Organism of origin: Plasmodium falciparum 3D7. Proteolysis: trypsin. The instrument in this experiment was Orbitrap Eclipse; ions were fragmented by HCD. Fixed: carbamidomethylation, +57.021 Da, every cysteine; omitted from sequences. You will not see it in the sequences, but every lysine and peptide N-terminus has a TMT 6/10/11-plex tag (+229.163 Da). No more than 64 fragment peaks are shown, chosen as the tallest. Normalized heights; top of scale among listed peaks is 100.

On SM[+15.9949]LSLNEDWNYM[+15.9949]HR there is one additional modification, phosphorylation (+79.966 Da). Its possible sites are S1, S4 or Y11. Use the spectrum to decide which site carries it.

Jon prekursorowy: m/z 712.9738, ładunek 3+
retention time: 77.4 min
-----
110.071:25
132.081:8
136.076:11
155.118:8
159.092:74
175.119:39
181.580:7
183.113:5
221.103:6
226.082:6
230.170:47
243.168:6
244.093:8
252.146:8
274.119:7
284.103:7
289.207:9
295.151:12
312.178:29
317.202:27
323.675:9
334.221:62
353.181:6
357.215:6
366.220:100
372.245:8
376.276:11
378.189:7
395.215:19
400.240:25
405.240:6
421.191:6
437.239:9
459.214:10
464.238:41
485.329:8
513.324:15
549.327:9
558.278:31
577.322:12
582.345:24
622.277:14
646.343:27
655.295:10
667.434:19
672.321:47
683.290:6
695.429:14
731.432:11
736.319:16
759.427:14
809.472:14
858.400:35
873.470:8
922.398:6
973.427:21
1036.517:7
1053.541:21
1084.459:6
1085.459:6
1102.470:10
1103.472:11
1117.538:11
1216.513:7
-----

Ion(s) b1 at 317.202, b2 at 464.238 and b3 at 577.322: match for S4, no match for S1. Agreement with y4 at 622.277, y5 at 736.319 and y6 at 922.398 is found for S4 but not for Y11. It is on S4, making the peptide SM[+15.9949]LS[+79.9663]LNEDWNYM[+15.9949]HR.

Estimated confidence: 99%
Identified fragments:
175.119,y1 +R
312.178,y2 +H
459.214,y3 +M[+15.9949]
622.277,y4 +Y
736.319,y5 +N
922.398,y6 +W
317.202,b1 +S
464.238,b2 +M[+15.9949]
577.322,b3 +L
295.151,y2-NH3
395.215,y3-CH4SO
558.278,y4-CH4SO
672.321,y5-CH4SO
858.400,y6-CH4SO
973.427,y7-CH4SO
1102.470,y8-CH4SO
1216.513,y9-CH4SO
400.240,b2-CH4SO
513.324,b3-CH4SO
646.343,b4-H3PO4
759.427,b5-H3PO4
873.470,b6-H3PO4
1117.538,b8-H3PO4
289.207,a1
549.327,a3
110.071,imm H
136.076,imm Y
159.092,imm W
230.170,intact tag
1103.472,y8-CH4SO isotope